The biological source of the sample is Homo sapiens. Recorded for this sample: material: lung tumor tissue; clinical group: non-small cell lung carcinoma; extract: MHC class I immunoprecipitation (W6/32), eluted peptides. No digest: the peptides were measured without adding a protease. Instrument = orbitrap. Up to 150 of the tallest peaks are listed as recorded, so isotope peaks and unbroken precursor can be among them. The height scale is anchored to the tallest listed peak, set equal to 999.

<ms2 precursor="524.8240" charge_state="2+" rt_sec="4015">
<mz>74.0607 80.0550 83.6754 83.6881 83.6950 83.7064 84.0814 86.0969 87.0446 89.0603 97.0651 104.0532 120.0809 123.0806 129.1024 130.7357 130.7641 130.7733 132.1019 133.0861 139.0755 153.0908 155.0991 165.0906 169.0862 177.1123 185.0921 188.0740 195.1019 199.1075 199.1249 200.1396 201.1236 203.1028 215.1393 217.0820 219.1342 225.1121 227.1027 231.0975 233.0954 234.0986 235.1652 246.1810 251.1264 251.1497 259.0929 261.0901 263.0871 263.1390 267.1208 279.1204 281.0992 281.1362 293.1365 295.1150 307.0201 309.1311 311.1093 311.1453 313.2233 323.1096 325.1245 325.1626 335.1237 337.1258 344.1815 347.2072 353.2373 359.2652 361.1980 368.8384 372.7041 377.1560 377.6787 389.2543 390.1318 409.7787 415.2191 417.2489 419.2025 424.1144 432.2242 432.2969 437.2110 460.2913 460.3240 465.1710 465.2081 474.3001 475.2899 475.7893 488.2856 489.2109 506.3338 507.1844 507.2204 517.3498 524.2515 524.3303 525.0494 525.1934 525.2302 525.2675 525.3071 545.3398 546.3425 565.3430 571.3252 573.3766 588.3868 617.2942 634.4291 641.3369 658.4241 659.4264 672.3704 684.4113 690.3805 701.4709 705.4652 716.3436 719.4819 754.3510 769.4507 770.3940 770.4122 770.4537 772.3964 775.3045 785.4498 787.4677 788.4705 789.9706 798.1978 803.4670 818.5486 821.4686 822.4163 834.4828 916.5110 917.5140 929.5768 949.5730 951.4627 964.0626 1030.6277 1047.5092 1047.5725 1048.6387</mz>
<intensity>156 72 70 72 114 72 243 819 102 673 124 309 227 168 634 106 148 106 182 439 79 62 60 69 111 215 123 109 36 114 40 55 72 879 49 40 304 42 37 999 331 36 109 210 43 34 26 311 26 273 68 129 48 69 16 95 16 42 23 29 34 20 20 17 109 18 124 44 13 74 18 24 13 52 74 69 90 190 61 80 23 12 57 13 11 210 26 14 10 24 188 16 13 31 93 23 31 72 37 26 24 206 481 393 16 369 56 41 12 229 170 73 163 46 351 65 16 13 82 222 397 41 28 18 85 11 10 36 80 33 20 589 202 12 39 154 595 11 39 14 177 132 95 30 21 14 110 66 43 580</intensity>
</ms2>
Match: TEIAKFLKV
ID confidence: 99%
Modifications: none | Explained intensity: 35% | Measured neutral mass: 1047.633 Da | Residues whose order the peaks leave open: K8-V9
Ions assigned: 246.1810: y2, 359.2652: y3, 506.3338: y4, 634.4291: y5, 705.4652: y6, 353.2373: y6++, 818.5486: y7, 409.7787: y7++, 474.3001: y8++, 231.0975: b2, 344.1815: b3, 415.2191: b4, 690.3805: b6, 803.4670: b7, 929.5768: y8-H2O, 672.3704: b6-H2O, 785.4498: b7-H2O, 74.0607: a1, 203.1028: a2, 1048.6387: precursor, 313.2233: IAK internal, 347.2072: AKF internal, 389.2543: KFL internal, 460.2913: IAKF internal, 517.3498: KFLK internal, 84.0814: Imm-K-NH3, 86.0969: Imm-L/I, 120.0809: Imm-F
Likely also present: MEEIGRISI/2 at m/z 524.28, with 132.1019: y1, 219.1342: y2, 261.0901: b2, 390.1318: b3, 545.3398: y5, 658.4241: y6, 716.3436: b6, 787.4677: y7, 916.5110: y8